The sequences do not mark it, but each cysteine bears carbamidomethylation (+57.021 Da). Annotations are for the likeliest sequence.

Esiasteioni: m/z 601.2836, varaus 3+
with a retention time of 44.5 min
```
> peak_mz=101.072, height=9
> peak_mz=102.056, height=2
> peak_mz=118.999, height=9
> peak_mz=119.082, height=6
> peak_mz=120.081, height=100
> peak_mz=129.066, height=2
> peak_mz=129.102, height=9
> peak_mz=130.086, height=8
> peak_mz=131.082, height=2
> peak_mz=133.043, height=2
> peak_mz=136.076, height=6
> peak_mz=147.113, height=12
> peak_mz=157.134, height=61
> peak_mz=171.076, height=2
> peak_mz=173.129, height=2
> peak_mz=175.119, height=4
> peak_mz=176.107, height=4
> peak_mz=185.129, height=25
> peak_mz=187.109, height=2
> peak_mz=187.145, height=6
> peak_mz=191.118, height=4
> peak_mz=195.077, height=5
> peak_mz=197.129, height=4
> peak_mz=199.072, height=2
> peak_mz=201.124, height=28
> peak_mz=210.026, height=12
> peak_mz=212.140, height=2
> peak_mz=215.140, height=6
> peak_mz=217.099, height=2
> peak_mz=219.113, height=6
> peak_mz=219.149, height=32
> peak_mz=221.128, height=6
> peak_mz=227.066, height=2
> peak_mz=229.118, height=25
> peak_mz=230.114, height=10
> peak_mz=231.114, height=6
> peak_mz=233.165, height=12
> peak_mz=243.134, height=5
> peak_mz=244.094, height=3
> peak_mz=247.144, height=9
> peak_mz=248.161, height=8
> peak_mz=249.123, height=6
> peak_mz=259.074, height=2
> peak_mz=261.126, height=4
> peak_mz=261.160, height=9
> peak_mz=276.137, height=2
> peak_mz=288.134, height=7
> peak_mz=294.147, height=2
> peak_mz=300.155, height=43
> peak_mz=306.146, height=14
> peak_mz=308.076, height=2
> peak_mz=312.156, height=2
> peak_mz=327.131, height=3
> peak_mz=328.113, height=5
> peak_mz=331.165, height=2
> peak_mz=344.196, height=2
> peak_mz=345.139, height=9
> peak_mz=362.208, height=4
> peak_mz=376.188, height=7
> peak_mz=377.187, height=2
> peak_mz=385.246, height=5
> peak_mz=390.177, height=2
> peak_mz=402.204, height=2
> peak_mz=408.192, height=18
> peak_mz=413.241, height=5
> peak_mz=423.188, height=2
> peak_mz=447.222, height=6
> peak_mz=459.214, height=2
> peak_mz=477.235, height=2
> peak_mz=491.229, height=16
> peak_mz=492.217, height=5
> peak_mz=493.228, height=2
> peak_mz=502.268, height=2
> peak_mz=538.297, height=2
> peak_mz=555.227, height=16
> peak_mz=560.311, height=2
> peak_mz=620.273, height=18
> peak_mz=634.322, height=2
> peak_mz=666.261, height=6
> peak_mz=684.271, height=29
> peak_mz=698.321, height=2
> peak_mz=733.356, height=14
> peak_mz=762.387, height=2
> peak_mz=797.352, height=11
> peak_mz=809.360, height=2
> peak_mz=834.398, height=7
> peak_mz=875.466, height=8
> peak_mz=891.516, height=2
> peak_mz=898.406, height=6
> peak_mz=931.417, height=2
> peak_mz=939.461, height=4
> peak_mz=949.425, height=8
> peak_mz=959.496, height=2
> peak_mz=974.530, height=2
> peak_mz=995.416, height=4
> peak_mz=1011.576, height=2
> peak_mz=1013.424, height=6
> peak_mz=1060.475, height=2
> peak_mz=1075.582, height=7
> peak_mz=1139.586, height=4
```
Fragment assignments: y1 147.113 | y2 248.161 | y3 408.192 | y4 555.227 | y5 684.271 | y6 797.352 | y7 898.406 | y8 1013.424 | y13^2 809.360 | b2 185.129 | b3 300.155 | b4 413.241 | b5 560.311 | y1-18 129.102 | y1-17 130.086 | y3-18 390.177 | y4-64 491.229 | y5-64 620.273 | y5-18 666.261 | y6-64 733.356 | y7-64 834.398 | y8-64 949.425 | y8-18 995.416 | a2 157.134 | a4 385.246 | internal-TL-28 187.145 | internal-TL-18 197.129 | internal-LD-28 201.124 | internal-TL 215.140 | internal-FT-28 221.128 | internal-LD 229.118 | internal-TQ 230.114 | internal-FT-18 231.114 | internal-LF-28 233.165 | internal-LE 243.134 | internal-QD 244.094 | internal-FT 249.123 | internal-LF 261.160 | internal-M[Oxidation]C 308.076 | internal-TQD-18 327.131 | internal-LFT-18 344.196 | internal-TQD 345.139 | internal-LFT 362.208 | internal-DLF 376.188 | internal-DLFT 477.235 | immonium Q 101.072 | immonium E 102.056 | immonium F 120.081 | immonium C(cam) 133.043
Candidate sequences:
1) ALDLFTQDTLEM[Oxidation]CTK (0.99)
Modifications: oxidation on M12
Molecular formula: C76H124N18O28S2
Calculated monoisotopic mass: 1800.8274 Da
Bonds covered: 12 of 14
Protein's organism: Homo sapiens
Precursor neutral mass: 1800.829 Da

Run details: Organism of origin: Homo sapiens. Sample details: material: ejaculated spermatozoa. Enzyme used for proteolysis: trypsin. These are HCD spectra.